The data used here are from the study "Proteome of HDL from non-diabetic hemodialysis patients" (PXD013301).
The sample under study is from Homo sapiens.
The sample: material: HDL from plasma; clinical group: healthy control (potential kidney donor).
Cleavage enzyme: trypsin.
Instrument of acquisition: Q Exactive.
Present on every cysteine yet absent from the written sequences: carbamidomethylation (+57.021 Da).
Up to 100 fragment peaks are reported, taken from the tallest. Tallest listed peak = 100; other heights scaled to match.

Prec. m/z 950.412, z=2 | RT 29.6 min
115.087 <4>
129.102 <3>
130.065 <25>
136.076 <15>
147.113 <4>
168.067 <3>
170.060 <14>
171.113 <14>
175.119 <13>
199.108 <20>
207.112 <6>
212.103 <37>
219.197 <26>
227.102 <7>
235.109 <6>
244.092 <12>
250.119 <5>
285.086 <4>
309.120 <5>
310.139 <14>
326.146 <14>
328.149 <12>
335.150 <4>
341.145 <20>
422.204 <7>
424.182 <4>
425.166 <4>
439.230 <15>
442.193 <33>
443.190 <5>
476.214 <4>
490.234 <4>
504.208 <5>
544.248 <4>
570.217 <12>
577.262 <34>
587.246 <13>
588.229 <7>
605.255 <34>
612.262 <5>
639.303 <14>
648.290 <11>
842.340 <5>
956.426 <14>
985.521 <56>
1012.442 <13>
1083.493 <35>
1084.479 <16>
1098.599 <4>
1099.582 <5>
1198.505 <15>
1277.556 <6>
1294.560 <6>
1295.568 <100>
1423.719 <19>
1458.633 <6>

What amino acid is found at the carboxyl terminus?
Arginine (R).

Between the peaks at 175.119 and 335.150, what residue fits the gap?
Peak-to-peak difference 160.031; matches cysteine (C) with carbamidomethylation, residue mass 160.031.

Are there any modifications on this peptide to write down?
The answer is yes: deamidation on N7.

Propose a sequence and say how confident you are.
* TPENYPN(+0.98)AGLTENYCR - near certain, 99%

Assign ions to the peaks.
1295.568 [y11] | 1083.493 [y9] | 605.255 [b5] | 577.262 [a5] | 442.193 [b4] | 341.145 [PEN internal] | 199.108 [b2] | 1198.505 [y10] | 136.076 [Imm-Y] | 171.113 [a2] | 310.139 [b3-H2O] | 175.119 [y1] | 1012.442 [y8] | 587.246 [b5-H2O] | 328.149 [b3] | 244.092 [EN internal] | 648.290 [y11++] | 588.229 [b5-NH3] | 227.102 [PE internal] | 1277.556 [y11-H2O] | 1458.633 [y12] | 504.208 [PENY internal] | 842.340 [y6] | 612.262 [y4] | 335.150 [y2] | 425.166 [b4-NH3] | 424.182 [b4-H2O]

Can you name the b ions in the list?
b2, b3, b4 and b5.

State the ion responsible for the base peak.
The ion at m/z 1295.568 is y11, corresponding to the last 11 residues (PNAGLTENYCR), charge 1+.

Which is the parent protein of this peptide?
Apolipoprotein(a) (LPA, P08519), residues 1537 to 1552.

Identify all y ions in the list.
y1, y2, y4, y6, y8, y9, y10, y11 and y12.